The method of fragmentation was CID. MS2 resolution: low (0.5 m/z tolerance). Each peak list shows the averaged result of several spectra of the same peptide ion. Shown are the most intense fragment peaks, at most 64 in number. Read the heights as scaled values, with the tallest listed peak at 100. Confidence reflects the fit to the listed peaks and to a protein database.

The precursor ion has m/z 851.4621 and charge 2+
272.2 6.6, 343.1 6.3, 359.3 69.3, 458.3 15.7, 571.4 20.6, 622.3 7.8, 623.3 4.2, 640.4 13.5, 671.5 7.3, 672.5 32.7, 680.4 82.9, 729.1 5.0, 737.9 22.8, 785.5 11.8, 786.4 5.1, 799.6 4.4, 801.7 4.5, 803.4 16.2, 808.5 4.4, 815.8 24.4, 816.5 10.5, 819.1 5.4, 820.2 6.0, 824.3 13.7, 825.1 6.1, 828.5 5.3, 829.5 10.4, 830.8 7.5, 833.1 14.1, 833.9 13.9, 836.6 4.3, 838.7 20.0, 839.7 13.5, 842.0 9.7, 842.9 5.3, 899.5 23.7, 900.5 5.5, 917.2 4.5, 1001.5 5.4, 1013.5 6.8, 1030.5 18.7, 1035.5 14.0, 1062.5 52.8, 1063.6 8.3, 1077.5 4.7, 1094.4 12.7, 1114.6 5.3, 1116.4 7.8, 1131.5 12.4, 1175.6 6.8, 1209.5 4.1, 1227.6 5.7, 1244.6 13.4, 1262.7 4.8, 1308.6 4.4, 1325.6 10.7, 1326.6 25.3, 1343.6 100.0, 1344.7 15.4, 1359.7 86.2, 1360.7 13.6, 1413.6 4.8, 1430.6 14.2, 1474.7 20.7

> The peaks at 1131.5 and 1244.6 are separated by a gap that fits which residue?
Gap of 113.1 observed, consistent with residue mass 113.1 for leucine or isoleucine (L/I).

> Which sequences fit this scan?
{"NLDPSLYNITLVSPR": 0.99}

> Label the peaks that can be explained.
272.2 y2; 343.1 b3; 359.3 y3; 458.3 y4; 571.4 y5; 622.3 b6-H2O; 640.4 b6; 671.5 y12-H2O 2+; 672.5 y6; 680.4 y12 2+; 737.9 y13 2+; 785.5 y7; 803.4 b7; 899.5 y8; 1013.5 b9-NH3; 1030.5 b9; 1062.5 y9; 1063.6 y9 M+1; 1114.6 b10-NH3; 1131.5 b10; 1175.6 y10; 1227.6 b11-NH3; 1244.6 b11; 1262.7 y11; 1325.6 b12-H2O; 1326.6 b12-NH3; 1343.6 b12; 1344.7 b12 M+1; 1359.7 y12; 1360.7 y12 M+1; 1413.6 b13-NH3; 1430.6 b13; 1474.7 y13

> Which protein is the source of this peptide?
Probable NADH-ubiquinone oxidoreductase C947.15c, mitochondrial (SPBC947.15c, O43090), residues 108 to 122.